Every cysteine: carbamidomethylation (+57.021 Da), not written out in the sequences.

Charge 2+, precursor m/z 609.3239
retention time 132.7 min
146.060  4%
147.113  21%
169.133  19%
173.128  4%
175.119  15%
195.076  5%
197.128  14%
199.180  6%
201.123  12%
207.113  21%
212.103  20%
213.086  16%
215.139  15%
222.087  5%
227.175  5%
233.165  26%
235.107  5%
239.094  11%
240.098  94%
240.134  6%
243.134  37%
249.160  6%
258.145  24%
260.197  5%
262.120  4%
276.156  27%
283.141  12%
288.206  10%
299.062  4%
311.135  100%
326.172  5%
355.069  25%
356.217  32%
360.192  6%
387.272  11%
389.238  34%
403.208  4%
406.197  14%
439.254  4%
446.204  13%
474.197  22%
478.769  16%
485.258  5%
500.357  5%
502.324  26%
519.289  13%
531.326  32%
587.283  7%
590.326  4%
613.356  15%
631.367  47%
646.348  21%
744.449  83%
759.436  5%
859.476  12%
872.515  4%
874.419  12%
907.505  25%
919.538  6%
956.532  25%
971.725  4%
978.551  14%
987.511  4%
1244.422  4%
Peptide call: (pyro)-QQAYLELIEK
Conf.: secure, 99%
Next best: n/a
Molecular formula: C56H88N12O18
Mass error: -0.6 ppm
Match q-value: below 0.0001
Source protein: PorV/PorQ family protein (B9G79_03655, A0A1Z3N5H4)
Organism: Bdellovibrio bacteriovorus
Observed mass: 1216.633 Da
Order not shown by the fragments: Q1-Q2
Fragment annotation:
146.060  4% (?)
147.113  21% (y1)
169.133  19% (?)
173.128  4% (?)
175.119  15% (?)
195.076  5% (?)
197.128  14% (?)
199.180  6% (LI-CO internal)
201.123  12% (?)
207.113  21% (AY-CO internal)
212.103  20% (a2)
213.086  16% (?)
215.139  15% (LE-CO internal)
222.087  5% (b2-H2O)
227.175  5% (LI internal)
233.165  26% (?)
235.107  5% (AY internal)
239.094  11% (?)
240.098  94% (b2)
240.134  6% (?)
243.134  37% (LE internal)
249.160  6% (?)
258.145  24% (y2-H2O)
260.197  5% (?)
262.120  4% (?)
276.156  27% (y2)
283.141  12% (a3)
288.206  10% (?)
299.062  4% (?)
311.135  100% (b3)
326.172  5% (?)
355.069  25% (?)
356.217  32% (LEL internal)
360.192  6% (?)
387.272  11% (?)
389.238  34% (y3)
403.208  4% (?)
406.197  14% (YLE internal)
439.254  4% (?)
446.204  13% (a4)
474.197  22% (b4)
478.769  16% (?)
485.258  5% (ELIE internal)
500.357  5% (?)
502.324  26% (y4)
519.289  13% (?)
531.326  32% (?)
587.283  7% (b5)
590.326  4% (?)
613.356  15% (y5-H2O)
631.367  47% (y5)
646.348  21% (?)
744.449  83% (y6)
759.436  5% (?)
859.476  12% (?)
872.515  4% (?)
874.419  12% (?)
907.505  25% (y7)
919.538  6% (?)
956.532  25% (?)
971.725  4% (?)
978.551  14% (y8)
987.511  4% (?)
1244.422  4% (?)

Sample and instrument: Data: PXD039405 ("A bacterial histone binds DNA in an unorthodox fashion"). The sample: organism: Bdellovibrio bacteriovorus; material: cells; extract: whole cell extract; method: Q Exactive, HCD, 120 min gradient. Protease: trypsin. Spectra were acquired by HCD fragmentation.